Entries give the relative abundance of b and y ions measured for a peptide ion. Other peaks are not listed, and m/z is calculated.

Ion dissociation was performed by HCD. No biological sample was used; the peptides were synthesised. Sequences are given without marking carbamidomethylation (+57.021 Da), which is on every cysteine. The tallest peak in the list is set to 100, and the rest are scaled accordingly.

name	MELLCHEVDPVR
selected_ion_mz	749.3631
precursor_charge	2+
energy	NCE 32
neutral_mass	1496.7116
ProductMz, INTENSITY, ion
175.119, 15.0, y1
261.090, 44.0, b2
371.240, 100.0, y3
374.174, 30.0, b3
426.222, 7.0, y7^2+
486.267, 6.0, y4
487.258, 5.0, b4
506.237, 13.0, y8^2+
506.733, 4.0, b8^2+
562.779, 8.0, y9^2+
585.336, 8.0, y5
619.322, 12.0, y10^2+
647.289, 1.0, b5
683.843, 4.0, y11^2+
714.378, 16.0, y6
784.348, 4.0, b6
851.437, 26.0, y7
913.391, 7.0, b7
1011.468, 32.0, y8
1012.459, 14.0, b8
1124.552, 13.0, y9
1127.486, 20.0, b9
1237.636, 5.0, y10
1366.678, 2.0, y11
END

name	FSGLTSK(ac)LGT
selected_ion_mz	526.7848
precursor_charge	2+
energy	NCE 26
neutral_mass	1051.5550
ProductMz, INTENSITY, ion
120.066, 54.0, y1
177.087, 99.0, y2
235.108, 100.0, b2
292.129, 38.0, b3
382.203, 5.0, b7^2+
405.213, 33.0, b4
438.745, 5.0, b8^2+
460.277, 18.0, y4
467.256, 6.0, b9^2+
506.261, 24.0, b5
547.309, 7.0, y5
593.293, 4.0, b6
648.356, 7.0, y6
763.398, 68.0, b7
818.462, 7.0, y8
876.483, 33.0, b8
933.504, 6.0, b9
END

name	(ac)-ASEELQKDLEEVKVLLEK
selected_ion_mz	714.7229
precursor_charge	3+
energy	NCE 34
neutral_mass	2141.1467
ProductMz, INTENSITY, ion
147.113, 99.0, y1
201.087, 57.0, b2
276.155, 61.0, y2
330.130, 69.0, b3
365.247, 22.0, y6^2+
389.239, 54.0, y3
414.709, 6.0, b7^2+
414.781, 37.0, y7^2+
459.172, 100.0, b4
472.222, 11.0, b8^2+
479.303, 13.0, y8^2+
502.324, 59.0, y4
528.764, 5.0, b9^2+
543.824, 10.0, y9^2+
572.256, 36.0, b5
593.285, 5.0, b10^2+
600.366, 30.0, y10^2+
601.392, 80.0, y5
657.879, 19.0, y11^2+
700.315, 3.0, b6
707.341, 2.0, b12^2+
721.927, 55.0, y12^2+
729.487, 75.0, y6
771.388, 2.0, b13^2+
785.956, 25.0, y13^2+
820.923, 16.0, b14^2+
828.555, 32.0, y7
842.498, 41.0, y14^2+
877.465, 7.0, b15^2+
907.019, 36.0, y15^2+
934.007, 2.0, b16^2+
943.437, 62.0, b8
957.598, 33.0, y8
971.541, 11.0, y16^2+
1015.057, 27.0, y17^2+
1056.521, 18.0, b9
1086.641, 26.0, y9
1185.563, 13.0, b10
1199.725, 9.0, y10
1413.674, 8.0, b12
1442.846, 8.0, y12
END

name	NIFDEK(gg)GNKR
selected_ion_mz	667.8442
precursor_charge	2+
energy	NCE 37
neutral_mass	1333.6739
ProductMz, INTENSITY, ion
175.119, 17.0, y1
228.134, 27.0, b2
303.214, 5.0, y2
375.203, 3.0, b3
423.233, 6.0, y6^2+
474.278, 28.0, y4
480.746, 9.0, y7^2+
554.281, 29.0, y8^2+
610.823, 9.0, y9^2+
716.416, 19.0, y5
845.459, 30.0, y6
960.486, 54.0, y7
1107.554, 100.0, y8
END

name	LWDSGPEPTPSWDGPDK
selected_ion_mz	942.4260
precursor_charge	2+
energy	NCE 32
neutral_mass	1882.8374
ProductMz, INTENSITY, ion
147.113, 13.0, y1
300.171, 31.0, b2
359.193, 13.0, y3
415.198, 30.0, b3
416.214, 52.0, y4
531.241, 31.0, y5
559.251, 8.0, b5
663.304, 7.0, y12^2+
717.320, 16.0, y6
785.346, 6.0, b7
804.352, 6.0, y7
901.405, 100.0, y8
1002.453, 8.0, y9
1099.505, 87.0, y10
1228.548, 4.0, y11
1325.601, 30.0, y12
1382.622, 14.0, y13
1469.654, 16.0, y14
1584.681, 13.0, y15
END

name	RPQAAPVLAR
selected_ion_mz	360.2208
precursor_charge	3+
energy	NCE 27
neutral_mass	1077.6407
ProductMz, INTENSITY, ion
175.119, 20.0, y1
191.614, 10.0, b3^2+
227.132, 8.0, b4^2+
246.156, 8.0, y2
254.161, 12.0, b2
262.651, 9.0, b5^2+
278.184, 27.0, y5^2+
311.177, 4.0, b6^2+
359.240, 44.0, y3
382.220, 26.0, b3
453.257, 78.0, b4
458.309, 27.0, y4
524.294, 45.0, b5
555.361, 100.0, y5
626.398, 2.0, y6
720.415, 3.0, b7
END

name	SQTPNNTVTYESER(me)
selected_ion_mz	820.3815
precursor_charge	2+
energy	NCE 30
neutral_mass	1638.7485
ProductMz, INTENSITY, ion
189.135, 9.0, y1
216.098, 79.0, b2
317.146, 25.0, b3
405.209, 19.0, y3
534.252, 6.0, y4
662.312, 76.0, y11^2+
697.315, 32.0, y5
712.836, 38.0, y12^2+
798.363, 69.0, y6
897.431, 47.0, y7
998.479, 10.0, y8
1112.522, 29.0, y9
1226.565, 26.0, y10
1323.618, 100.0, y11
1424.665, 8.0, y12
END

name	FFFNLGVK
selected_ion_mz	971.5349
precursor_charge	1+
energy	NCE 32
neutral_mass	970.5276
ProductMz, INTENSITY, ion
147.113, 14.0, y1
246.181, 9.0, y2
295.144, 64.0, b2
303.203, 90.0, y3
416.287, 100.0, y4
442.213, 29.0, b3
530.330, 85.0, y5
556.255, 71.0, b4
669.340, 61.0, b5
677.398, 87.0, y6
726.361, 47.0, b6
824.466, 15.0, y7
825.429, 37.0, b7
END

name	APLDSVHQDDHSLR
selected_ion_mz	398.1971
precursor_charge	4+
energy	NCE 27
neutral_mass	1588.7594
ProductMz, INTENSITY, ion
169.097, 12.0, b2
175.119, 9.0, y1
256.651, 15.0, y4^2+
288.203, 8.0, y2
314.164, 36.0, y5^2+
336.493, 17.0, y8^3+
369.516, 4.0, y9^3+
371.678, 9.0, y6^2+
375.235, 44.0, y3
397.208, 3.0, b4
398.527, 16.0, y10^3+
435.707, 14.0, y7^2+
436.869, 50.0, y11^3+
474.564, 67.0, y12^3+
504.236, 94.0, y8^2+
506.915, 59.0, y13^3+
512.294, 21.0, y4
553.771, 13.0, y9^2+
597.286, 46.0, y10^2+
627.321, 7.0, y5
654.800, 100.0, y11^2+
711.342, 33.0, y12^2+
742.348, 14.0, y6
870.406, 16.0, y7
1007.465, 6.0, y8
END